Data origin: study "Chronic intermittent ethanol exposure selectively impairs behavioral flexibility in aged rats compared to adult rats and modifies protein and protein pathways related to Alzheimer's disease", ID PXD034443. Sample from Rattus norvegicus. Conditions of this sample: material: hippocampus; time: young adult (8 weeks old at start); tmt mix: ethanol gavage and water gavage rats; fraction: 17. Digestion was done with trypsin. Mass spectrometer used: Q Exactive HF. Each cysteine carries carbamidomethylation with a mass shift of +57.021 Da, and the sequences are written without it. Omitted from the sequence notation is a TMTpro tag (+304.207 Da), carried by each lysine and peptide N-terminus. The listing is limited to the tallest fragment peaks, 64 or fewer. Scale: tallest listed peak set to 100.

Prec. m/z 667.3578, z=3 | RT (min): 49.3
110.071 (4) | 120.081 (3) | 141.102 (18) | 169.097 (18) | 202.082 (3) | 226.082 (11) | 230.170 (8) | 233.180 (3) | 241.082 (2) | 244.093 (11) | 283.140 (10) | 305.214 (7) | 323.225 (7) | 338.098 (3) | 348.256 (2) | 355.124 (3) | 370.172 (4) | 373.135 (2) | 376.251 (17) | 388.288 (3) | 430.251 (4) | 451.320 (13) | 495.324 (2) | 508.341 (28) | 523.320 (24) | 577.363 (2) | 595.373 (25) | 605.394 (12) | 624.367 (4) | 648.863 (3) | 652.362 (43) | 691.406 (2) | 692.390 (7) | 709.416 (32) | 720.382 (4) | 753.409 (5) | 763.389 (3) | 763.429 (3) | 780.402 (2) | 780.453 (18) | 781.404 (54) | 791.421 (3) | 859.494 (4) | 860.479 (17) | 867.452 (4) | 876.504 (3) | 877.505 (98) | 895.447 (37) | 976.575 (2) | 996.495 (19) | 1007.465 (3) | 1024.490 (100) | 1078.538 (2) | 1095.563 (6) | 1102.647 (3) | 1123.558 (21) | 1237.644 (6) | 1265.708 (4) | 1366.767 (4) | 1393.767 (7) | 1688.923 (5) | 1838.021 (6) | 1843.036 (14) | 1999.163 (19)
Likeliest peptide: AFEENEVPANSGK (prob. 99%)
PTMs: only the fixed ones | Chemical formula: C75[13C]14H140N18[15N]4O29 | Calculated monoisotopic mass: 1999.0508 Da | Bonds covered: 12 of 12 | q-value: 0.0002 | Taxon: Rattus norvegicus | Observed mass: 1999.052 Da
Peak identities: Imm-F (120.081) | internal-PA-CO (141.102) | internal-PA (169.097) | internal-NS (202.082) | internal-EN-H2O (226.082) | internal-EN (244.093) | internal-PAN (283.140) | whole tag (305.214) | a1 (348.256) | internal-EEN-H2O (355.124) | internal-PANS (370.172) | internal-EEN (373.135) | b1 (376.251) | y6-H2O 2+ (430.251) | y1 (451.320) | a2 (495.324) | y2 (508.341) | b2 (523.320) | y3-H2O (577.363) | y3 (595.373) | a3 (624.367) | b3 (652.362) | y4-H2O (691.406) | y4-NH3 (692.390) | y4 (709.416) | a4 (753.409) | b4-H2O (763.389) | y5-NH3 (763.429) | y5 (780.453) | b4 (781.404) | y6-H2O (859.494) | y6-NH3 (860.479) | a5 (867.452) | y6 (877.505) | b5 (895.447) | y7 (976.575) | a6 (996.495) | b6-NH3 (1007.465) | b6 (1024.490) | a7 (1095.563) | b7 (1123.558)